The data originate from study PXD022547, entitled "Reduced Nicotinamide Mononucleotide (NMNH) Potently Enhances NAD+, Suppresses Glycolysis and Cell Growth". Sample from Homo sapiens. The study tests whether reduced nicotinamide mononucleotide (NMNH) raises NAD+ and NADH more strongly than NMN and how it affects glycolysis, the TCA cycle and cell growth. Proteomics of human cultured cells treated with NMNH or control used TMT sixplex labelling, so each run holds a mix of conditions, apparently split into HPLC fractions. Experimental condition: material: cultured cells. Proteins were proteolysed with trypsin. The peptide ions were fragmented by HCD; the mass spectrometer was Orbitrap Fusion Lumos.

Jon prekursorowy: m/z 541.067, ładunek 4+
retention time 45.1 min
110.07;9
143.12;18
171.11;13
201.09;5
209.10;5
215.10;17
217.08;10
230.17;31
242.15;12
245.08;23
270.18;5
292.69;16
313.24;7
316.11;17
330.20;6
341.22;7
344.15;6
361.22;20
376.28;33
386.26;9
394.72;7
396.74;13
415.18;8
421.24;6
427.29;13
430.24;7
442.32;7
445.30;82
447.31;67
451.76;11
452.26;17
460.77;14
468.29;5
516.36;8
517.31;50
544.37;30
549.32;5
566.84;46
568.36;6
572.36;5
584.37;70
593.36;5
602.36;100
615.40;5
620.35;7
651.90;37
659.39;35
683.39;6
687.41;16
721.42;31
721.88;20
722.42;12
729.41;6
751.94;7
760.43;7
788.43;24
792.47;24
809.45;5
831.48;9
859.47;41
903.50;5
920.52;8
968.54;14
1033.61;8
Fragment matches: 376.28 (y_1 +K(tmt)) | 447.31 (y_2 +A) | 584.37 (y_3 +H) | 292.69 (y_3²⁺) | 721.42 (y_4 +H) | 361.22 (y_4²⁺) | 792.47 (y_5 +A) | 396.74 (y_5²⁺) | 920.52 (y_6 +Q) | 460.77 (y_6²⁺) | 1033.61 (y_7 +L) | 517.31 (y_7²⁺) | 566.84 (y_8²⁺ +V) | 602.36 (y_9²⁺ +A) | 651.90 (y_10²⁺ +V) | 687.41 (y_11²⁺ +A) | 751.94 (y_12²⁺ +E) | 809.45 (y_13²⁺ +D) | 445.30 (b_2 +SK(tmt)) | 544.37 (b_3 +V) | 659.39 (b_4 +D) | 330.20 (b_4²⁺) | 788.43 (b_5 +E) | 394.72 (b_5²⁺) | 859.47 (b_6 +A) | 430.24 (b_6²⁺) | 903.50 (y_6-NH3) | 452.26 (y_6-NH3²⁺) | 427.29 (b_2-H2O) | 421.24 (b_6-H2O²⁺) | 831.48 (a_6) | 143.12 (internal-AV-CO) | 171.11 (internal-AV) | 201.09 (internal-EA) | 209.10 (internal-AH) | 215.10 (internal-VD) | 217.08 (internal-DE-CO) | 242.15 (internal-LQ) | 245.08 (internal-DE) | 270.18 (internal-VAV) | 316.11 (internal-DEA) | 341.22 (internal-VLQ) | 344.15 (internal-VDE) | 415.18 (internal-VDEA) | 572.36 (internal-K(tmt)VD) | 110.07 (imm. H) | 230.17 (cleaved tag)
Possible sequences:
#1 SK(tmt)VDEAVAVLQAHHAK(tmt) | 99%
Modifications: a TMT 6/10/11-plex tag on K2 and a TMT 6/10/11-plex tag on K16; Molecular formula: C90[13C]8H163N25[15N]2O27; Theoretical neutral mass: 2160.2421 Da; Explained intensity: 88%; Protein: Polyadenylate-binding protein 4 (PABPC4, Q13310)